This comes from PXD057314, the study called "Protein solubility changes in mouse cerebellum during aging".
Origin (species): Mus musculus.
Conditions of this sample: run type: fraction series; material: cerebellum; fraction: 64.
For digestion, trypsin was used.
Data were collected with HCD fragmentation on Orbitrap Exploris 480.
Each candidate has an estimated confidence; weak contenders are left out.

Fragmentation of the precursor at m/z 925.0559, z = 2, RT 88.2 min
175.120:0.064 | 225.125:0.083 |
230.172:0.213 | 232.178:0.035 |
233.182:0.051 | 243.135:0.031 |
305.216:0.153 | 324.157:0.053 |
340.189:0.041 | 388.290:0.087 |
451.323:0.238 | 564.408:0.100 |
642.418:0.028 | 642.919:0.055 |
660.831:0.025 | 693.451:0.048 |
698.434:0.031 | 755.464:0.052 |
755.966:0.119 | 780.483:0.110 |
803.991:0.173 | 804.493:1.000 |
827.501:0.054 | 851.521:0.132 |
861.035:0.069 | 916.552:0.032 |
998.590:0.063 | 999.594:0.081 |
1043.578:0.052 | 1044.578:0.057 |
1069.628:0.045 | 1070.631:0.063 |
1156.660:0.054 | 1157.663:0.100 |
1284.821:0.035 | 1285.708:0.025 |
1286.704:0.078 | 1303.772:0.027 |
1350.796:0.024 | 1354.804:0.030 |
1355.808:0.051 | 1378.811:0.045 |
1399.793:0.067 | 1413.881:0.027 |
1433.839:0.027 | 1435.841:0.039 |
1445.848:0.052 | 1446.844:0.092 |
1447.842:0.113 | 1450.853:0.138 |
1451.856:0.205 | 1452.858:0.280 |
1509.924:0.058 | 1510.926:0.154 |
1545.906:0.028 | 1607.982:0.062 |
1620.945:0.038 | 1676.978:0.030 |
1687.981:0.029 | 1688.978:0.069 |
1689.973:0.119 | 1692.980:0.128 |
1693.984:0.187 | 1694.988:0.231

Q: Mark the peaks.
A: b(2)-H2O 225.125; b(2) 243.135; tag ion 305.216; int(PPE) 324.157; b(3) 340.189; y(1) 451.323; y(2) 564.408; y(6)++ 642.418; y(3) 693.451; y(8)++ 755.464; y(4) 780.483; y(9)++ 803.991; int(PPEK(tmtpro)A) 827.501; y(5) 851.521; b(6) 998.590; b(7) 1069.628; b(8) 1156.660; b(9) 1285.708; y(8) 1509.924

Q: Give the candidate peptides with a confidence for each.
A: (ac)-SLPPEK(tmtpro)ASELK(tmtpro) (prob. 99%)

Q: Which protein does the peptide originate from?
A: Centrosomal protein of 76 kDa (Cep76, Q0VEJ0), residues 2 to 12.

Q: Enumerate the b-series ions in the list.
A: b2, b3, b6, b7, b8 and b9.

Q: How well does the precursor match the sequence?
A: With a calculated m/z of 925.0500, the error comes to +6.4 ppm.